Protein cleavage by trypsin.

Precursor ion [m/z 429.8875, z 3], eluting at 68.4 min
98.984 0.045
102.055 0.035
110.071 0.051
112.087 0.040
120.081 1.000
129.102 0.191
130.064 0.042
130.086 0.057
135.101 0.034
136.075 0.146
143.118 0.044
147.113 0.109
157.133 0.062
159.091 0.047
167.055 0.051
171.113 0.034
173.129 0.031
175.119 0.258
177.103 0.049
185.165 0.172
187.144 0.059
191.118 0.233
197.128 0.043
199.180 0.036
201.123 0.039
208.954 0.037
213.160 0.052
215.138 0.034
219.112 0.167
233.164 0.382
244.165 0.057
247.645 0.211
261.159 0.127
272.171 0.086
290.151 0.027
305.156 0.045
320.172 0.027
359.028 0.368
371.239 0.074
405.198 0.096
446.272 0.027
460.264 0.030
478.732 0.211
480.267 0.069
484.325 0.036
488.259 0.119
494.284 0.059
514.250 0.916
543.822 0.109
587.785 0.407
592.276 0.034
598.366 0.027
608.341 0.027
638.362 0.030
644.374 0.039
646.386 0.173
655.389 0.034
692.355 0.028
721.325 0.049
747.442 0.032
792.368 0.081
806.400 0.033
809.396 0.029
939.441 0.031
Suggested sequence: LFAFAEDYRR
Estimated confidence: 99%
PTMs: none
Molecular formula: C60H86N16O16
Theoretical neutral mass: 1286.6408 Da
Precursor mass error: -0.1 ppm
Explained intensity: 62%
Bonds covered: 7 of 9
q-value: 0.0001
Precursor neutral mass: 1286.641 Da
Residues whose order the peaks leave open: A5-E6, Y8-R9
Fragment ions: {"immonium E": 102.06, "immonium R-NH3": 112.09, "immonium F": 120.08, "immonium Y": 136.08, "y1": 175.12, "FA-CO internal": 191.12, "FA internal": 219.11, "a2": 233.16, "y3++": 247.65, "b2": 261.16, "AFA internal": 290.15, "y4++": 305.16, "YR internal": 320.17, "y6++": 405.20, "y7++": 478.73, "y3": 494.28, "y8++": 514.25, "y9++": 587.79, "y5-NH3": 721.33, "y6-NH3": 792.37, "y6": 809.40}